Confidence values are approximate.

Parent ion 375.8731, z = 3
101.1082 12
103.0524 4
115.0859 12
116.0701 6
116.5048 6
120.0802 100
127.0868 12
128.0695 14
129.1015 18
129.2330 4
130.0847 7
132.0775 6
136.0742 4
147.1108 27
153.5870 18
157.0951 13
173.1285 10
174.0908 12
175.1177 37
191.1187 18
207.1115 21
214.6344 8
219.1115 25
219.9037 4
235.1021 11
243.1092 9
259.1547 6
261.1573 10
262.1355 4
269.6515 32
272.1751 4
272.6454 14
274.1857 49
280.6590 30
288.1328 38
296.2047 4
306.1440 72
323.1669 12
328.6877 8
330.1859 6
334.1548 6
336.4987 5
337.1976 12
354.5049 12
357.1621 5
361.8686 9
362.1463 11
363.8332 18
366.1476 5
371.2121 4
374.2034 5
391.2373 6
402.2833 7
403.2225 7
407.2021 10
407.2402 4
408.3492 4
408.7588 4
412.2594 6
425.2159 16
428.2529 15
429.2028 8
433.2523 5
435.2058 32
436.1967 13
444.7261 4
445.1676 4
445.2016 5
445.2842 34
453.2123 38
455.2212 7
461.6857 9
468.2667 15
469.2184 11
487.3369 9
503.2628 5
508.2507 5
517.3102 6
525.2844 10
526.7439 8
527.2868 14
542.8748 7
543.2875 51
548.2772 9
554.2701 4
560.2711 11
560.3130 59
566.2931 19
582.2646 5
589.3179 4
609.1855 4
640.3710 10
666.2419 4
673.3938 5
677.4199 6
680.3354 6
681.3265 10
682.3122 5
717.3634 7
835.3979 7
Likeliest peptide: FASFIDK(+43.01)VR (confidence 0.90)
Elemental formula: C52H80N14O14 | Monoisotopic mass: 1124.5978 Da | Matched intensity: 48% | Bonds covered: 7 of 8 | Measured neutral mass: 1124.597 Da
What each peak is:
- imm F, 120.0802
- b3, 306.1440
- y4, 560.3130
- y4-17, 543.2875
- y2, 274.1857
- b4, 453.2123
- b3-18, 288.1328
- y1, 175.1177
- y3, 445.2842
- y4(2+), 280.6590
- b2, 219.1115
- b5, 566.2931
- a2, 191.1187
- a4, 425.2159
- y5(2+), 337.1976
- internal-FI, 261.1573
- b6, 681.3265
- b5-18, 548.2772
- y3-17(2+), 214.6344
- y5-17(2+), 328.6877
- b7-17, 835.3979
- y5, 673.3938

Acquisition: The biological source of the sample is Homo sapiens. Sample details: strain: HepaRG; material: differentiated HepaRG cells; genotype: vector control. Protein digestion was performed with trypsin. Recorded on 6550 iFunnel Q-TOF LC/MS.